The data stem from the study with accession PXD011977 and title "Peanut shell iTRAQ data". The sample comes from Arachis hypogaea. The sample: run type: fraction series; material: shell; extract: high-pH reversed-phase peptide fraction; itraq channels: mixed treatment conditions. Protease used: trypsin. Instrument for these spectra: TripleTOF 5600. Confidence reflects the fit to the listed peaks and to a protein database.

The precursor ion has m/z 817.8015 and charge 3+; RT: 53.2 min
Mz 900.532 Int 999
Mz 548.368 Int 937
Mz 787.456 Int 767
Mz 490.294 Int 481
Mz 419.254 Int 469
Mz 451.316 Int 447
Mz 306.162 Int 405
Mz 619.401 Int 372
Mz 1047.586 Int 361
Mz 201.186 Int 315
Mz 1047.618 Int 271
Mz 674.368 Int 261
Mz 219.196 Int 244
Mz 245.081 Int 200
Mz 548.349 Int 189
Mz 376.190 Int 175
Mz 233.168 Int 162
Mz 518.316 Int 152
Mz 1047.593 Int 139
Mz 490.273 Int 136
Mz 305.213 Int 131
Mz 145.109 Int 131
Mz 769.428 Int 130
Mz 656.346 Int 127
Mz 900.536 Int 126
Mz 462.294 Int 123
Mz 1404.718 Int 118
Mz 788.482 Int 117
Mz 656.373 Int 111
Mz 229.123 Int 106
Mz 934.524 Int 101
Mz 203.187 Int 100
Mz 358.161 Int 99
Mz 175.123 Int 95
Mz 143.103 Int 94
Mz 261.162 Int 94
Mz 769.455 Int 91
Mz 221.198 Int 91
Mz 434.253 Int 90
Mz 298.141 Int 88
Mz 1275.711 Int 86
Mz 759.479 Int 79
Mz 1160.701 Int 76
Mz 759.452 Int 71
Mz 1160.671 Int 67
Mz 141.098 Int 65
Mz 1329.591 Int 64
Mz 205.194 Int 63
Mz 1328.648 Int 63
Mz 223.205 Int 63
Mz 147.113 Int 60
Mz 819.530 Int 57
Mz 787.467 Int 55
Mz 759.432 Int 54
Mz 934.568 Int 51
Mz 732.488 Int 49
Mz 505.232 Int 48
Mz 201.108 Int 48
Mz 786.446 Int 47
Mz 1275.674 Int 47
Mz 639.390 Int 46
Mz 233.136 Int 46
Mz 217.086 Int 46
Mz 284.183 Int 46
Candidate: (+304.21)-NAPSIIFIDEIDSIAPK(+304.21) (99%)
Mods: an iTRAQ 8-plex tag on the N-terminus and an iTRAQ 8-plex tag on K17; Molecular formula: C98[13C]14H183N25[15N]2O33; Mass error: -2.3 ppm; Measured neutral mass: 2450.383 Da; Residues the ladder does not order: P3-S4, E10-I11
Marked peaks: intact tag at 305.213, IDE internal at 358.161, b1 at 419.254, y1 at 451.316, a2 at 462.294, b2 at 490.294, y2 at 548.368, y3 at 619.401, b4-H2O at 656.373, b4 at 674.368, y4 at 732.488, b5-H2O at 769.455, b5 at 787.456, y5 at 819.530, b6 at 900.536, y6 at 934.568, b7 at 1047.618, b8 at 1160.701, b9 at 1275.711